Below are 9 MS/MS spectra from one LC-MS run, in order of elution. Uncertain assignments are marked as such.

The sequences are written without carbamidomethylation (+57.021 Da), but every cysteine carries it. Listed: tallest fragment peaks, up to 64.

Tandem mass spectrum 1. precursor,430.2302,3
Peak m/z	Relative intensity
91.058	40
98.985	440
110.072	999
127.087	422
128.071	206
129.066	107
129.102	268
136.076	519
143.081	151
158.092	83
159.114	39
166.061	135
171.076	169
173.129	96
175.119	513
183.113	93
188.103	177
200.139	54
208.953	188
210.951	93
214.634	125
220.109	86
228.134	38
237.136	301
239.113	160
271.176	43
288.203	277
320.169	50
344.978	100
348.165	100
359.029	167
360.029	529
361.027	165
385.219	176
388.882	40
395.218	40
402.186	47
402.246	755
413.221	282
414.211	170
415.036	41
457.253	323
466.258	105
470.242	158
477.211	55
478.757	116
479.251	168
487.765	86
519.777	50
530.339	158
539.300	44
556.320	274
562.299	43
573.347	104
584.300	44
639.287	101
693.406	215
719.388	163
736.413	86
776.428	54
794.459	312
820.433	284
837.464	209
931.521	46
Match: NTVHTYK[Carbamyl]NLR
Confidence: very likely, 90%
Mods: carbamylation on K7
Matched intensity: 48%
Cleavages seen: 7 of 9
Taxon: Dreissena polymorpha
Observed mass: 1287.669 Da
Fragment matches: 110.072 [H immonium], 136.076 [Y immonium], 158.092 [y1-17], 175.119 [y1], 188.103 [a2], 200.139 [int NL-28], 228.134 [int NL], 237.136 [int VH], 239.113 [int HT], 271.176 [y2-17], 288.203 [y2], 385.219 [y3-17], 402.246 [y3], 478.757 [y7-18^2], 479.251 [y7-17^2], 487.765 [y7^2], 556.320 [y4-17], 562.299 [int YK[Carbamyl]NL], 573.347 [y4], 719.388 [y5-17], 736.413 [y5], 820.433 [y6-17], 837.464 [y6]

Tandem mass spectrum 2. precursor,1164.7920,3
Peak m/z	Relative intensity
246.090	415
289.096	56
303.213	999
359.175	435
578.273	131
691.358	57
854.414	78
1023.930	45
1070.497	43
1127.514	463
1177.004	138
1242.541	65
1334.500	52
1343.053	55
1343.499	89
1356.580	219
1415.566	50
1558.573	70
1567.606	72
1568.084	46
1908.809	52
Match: NMLCQCGCDGSYHCTYKNDGSEYICDKR selected as M+1
Confidence: very likely, 85%
Could also be: NMLCQ[Deamidated]CGCDGSYHCTYKNDGSEYICDKR (long shot, 5%)
Deamidation and a 13C precursor both add about 1 Da.
Mods: only the fixed ones
Matched intensity: 90%
Cleavages seen: 13 of 27
Taxon: Dreissena polymorpha
Observed mass: 3491.354 Da (M+1 peak)
Fragment matches, assuming the first: 246.090 [b2], 289.096 [int CQ], 303.213 [y2], 359.175 [b3], 578.273 [y4], 691.358 [y5], 854.414 [y6], 1070.497 [y8], 1127.514 [y9], 1177.004 [y19^2], 1242.541 [y10], 1343.053 [y22^2], 1356.580 [y11], 1558.573 [y25-17^2], 1908.809 [y15]

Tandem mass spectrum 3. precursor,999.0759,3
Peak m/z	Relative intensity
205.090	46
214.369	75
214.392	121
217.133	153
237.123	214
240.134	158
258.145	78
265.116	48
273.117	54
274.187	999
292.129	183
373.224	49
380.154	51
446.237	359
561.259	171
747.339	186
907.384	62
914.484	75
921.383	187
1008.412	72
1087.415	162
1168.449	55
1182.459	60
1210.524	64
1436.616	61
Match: GVTYQSGQPFKDDCNDCTCWDGEVR selected as M+1
Confidence: toss-up, 60%
Observed mass: 2994.206 Da (M+1 peak)
Fragment matches: 237.123 [int TY-28], 240.134 [b3-18], 258.145 [b3], 265.116 [int TY], 273.117 [int QSG], 274.187 [y2], 292.129 [int YQ], 373.224 [int PFK], 921.383 [y7], 1087.415 [y17^2], 1182.459 [y9]

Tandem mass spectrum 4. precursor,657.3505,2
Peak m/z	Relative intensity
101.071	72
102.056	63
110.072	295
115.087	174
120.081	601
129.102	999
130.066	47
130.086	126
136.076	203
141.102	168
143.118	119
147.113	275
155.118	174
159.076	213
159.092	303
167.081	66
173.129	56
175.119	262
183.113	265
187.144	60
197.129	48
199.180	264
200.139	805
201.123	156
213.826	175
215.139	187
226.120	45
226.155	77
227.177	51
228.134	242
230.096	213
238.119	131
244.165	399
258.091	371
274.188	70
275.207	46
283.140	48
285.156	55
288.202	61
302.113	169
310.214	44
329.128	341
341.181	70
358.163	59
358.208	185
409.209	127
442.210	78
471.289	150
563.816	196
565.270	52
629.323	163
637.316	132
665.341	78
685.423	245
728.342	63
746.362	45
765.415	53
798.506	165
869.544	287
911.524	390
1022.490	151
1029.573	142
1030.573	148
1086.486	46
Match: DAPCAITILNPK selected as M+1
Confidence: near certain, 99%
Mods: only the fixed ones
Matched intensity: 35%
Cleavages seen: 9 of 11
Taxon: Dreissena polymorpha
Observed mass: 1312.686 Da (M+1 peak)
Fragment matches: 129.102 [y1-18], 130.086 [y1-17], 147.113 [y1], 159.076 [a2], 226.155 [y2-18], 244.165 [y2], 329.128 [int APC], 341.181 [y3-17], 358.208 [y3], 442.210 [int PCAI], 471.289 [y4], 563.816 [y10^2], 685.423 [y6], 798.506 [y7], 869.544 [y8], 1029.573 [y9], 1030.573 [y9 iso1]

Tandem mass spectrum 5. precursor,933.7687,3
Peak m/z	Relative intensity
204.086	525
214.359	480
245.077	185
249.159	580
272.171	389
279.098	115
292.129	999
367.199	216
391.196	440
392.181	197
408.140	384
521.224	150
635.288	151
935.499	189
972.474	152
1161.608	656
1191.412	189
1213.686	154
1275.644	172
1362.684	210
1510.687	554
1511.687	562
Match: IYDEYLDFTKPYDYHSIMHYGK selected as M+1
Confidence: very likely, 90%
Mods: none
Matched intensity: 39%
Cleavages seen: 6 of 21
Taxon: Dreissena polymorpha
Observed mass: 2798.284 Da (M+1 peak)
Fragment matches: 249.159 [a2], 367.199 [y3], 392.181 [b3], 408.140 [int YDE], 521.224 [b4], 635.288 [y5], 972.474 [y8], 1510.687 [y12], 1511.687 [y12 iso1]

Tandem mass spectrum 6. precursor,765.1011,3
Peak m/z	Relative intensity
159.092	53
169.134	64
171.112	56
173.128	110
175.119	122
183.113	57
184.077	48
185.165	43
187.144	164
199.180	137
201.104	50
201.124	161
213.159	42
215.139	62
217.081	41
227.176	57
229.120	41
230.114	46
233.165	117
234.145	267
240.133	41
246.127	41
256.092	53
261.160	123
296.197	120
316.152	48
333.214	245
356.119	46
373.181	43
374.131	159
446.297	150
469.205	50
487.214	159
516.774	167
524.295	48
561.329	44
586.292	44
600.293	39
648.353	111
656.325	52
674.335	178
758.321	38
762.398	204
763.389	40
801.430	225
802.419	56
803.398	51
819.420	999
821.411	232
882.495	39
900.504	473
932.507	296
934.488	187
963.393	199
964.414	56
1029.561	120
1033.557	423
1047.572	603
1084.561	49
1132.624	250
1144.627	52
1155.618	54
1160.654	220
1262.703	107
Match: LLKTESEVFIVTLGNSDIVSK selected as M+1
Confidence: very likely, 90%
Mods: none
Matched intensity: 70%
Cleavages seen: 14 of 20
Taxon: Dreissena polymorpha
Observed mass: 2292.281 Da (M+1 peak)
Fragment matches: 169.134 [b3-18^2], 171.112 [int LG], 173.128 [int VT-28], 183.113 [int VT-18], 185.165 [int IV-28], 199.180 [a2], 201.124 [int VT], 213.159 [int IV], 215.139 [y4-17^2], 217.081 [int ES], 227.176 [b2], 229.120 [int EV], 233.165 [int FI-28], 234.145 [y2], 261.160 [int FI], 316.152 [int SEV], 333.214 [y3], 374.131 [int GNSD], 446.297 [y4], 524.295 [b9^2], 561.329 [y5], 648.353 [y6], 762.398 [y7], 801.430 [b7], 819.420 [y8], 882.495 [b8-18], 900.504 [b8], 932.507 [y9], 1029.561 [b9-18], 1033.557 [y10], 1047.572 [b9], 1132.624 [y11], 1160.654 [b10]

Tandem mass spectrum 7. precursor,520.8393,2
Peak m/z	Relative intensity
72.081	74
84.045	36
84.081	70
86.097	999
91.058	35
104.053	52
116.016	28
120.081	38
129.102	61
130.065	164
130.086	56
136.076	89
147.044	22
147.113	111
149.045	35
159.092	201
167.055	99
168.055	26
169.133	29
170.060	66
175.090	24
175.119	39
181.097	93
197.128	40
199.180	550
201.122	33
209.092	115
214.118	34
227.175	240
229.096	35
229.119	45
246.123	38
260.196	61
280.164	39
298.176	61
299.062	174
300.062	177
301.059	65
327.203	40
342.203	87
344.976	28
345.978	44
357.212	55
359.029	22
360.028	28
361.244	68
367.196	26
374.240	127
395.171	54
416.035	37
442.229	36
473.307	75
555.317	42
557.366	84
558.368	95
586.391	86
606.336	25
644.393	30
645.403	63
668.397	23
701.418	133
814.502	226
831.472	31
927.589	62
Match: IILDIVNLK
Confidence: likely, 75%
Observed mass: 1039.664 Da
Fragment matches: 72.081 [V immonium], 84.081 [K-17 immonium], 86.097 [L/I immonium], 129.102 [y1-18], 130.086 [y1-17], 147.113 [y1], 199.180 [a2], 201.122 [int LD-28], 214.118 [int VN], 227.175 [b2], 229.119 [int LD], 260.196 [y2], 327.203 [int IVN], 342.203 [int ILD], 357.212 [y3-17], 374.240 [y3], 442.229 [int DIVN], 473.307 [y4], 586.391 [y5], 701.418 [y6], 814.502 [y7], 927.589 [y8]

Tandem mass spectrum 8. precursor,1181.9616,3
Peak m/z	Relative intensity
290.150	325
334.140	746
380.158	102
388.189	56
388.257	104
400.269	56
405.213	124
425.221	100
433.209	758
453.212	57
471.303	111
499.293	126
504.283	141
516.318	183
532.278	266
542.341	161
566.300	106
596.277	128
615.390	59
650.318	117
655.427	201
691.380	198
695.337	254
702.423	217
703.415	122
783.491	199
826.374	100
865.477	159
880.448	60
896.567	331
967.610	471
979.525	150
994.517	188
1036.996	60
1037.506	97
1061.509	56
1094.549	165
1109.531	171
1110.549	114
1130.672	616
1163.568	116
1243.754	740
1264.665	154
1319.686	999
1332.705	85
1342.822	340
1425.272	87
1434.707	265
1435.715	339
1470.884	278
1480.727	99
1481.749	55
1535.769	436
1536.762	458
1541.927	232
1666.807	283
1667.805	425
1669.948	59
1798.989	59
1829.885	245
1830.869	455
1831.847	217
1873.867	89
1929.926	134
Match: AFAYLEGKVDGLTDTYEQAQVLYALQLAARPK selected as M+1
Confidence: near certain, 98%
Mods: none
Matched intensity: 45%
Cleavages seen: 23 of 31
Taxon: Dreissena polymorpha
Observed mass: 3542.863 Da (M+1 peak)
Fragment matches: 290.150 [b3], 400.269 [y3], 425.221 [a4], 453.212 [b4], 471.303 [y4], 504.283 [int QVLY], 542.341 [y5], 566.300 [b5], 655.427 [y6], 695.337 [b6], 783.491 [y7], 880.448 [b8], 896.567 [y8], 967.610 [y9], 979.525 [b9], 1036.996 [b19^2], 1037.506 [b19^2 iso1], 1094.549 [b10], 1130.672 [y10], 1243.754 [y11], 1264.665 [b12], 1342.822 [y12], 1435.715 [b26-18^2], 1470.884 [y13], 1480.727 [b14], 1536.762 [b28^2], 1541.927 [y14], 1669.948 [y15], 1798.989 [y16], 1873.867 [b17]

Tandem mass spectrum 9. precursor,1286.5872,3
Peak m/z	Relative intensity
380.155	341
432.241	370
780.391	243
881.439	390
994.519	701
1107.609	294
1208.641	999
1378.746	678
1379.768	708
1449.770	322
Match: EMEAHDLGCGAGGGTNSEEIFMNAGLTILTNAYVDAK selected as M+1
Confidence: toss-up, 50%
Could also be: EMEAHDLGCGAGGGTN[Deamidated]SEEIFMNAGLTILTNAYVDAK (long shot, 5%)
Deamidation and a 13C precursor both add about 1 Da.
Observed mass: 3856.740 Da (M+1 peak)
Fragment matches, assuming the first: 432.241 [y4], 780.391 [y7], 881.439 [y8], 994.519 [y9], 1107.609 [y10], 1208.641 [y11], 1378.746 [y13], 1449.770 [y14]

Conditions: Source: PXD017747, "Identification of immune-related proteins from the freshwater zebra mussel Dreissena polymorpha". Biological source: Dreissena polymorpha. enzyme=trypsin. The experiment used Q Exactive HF as its mass spectrometer.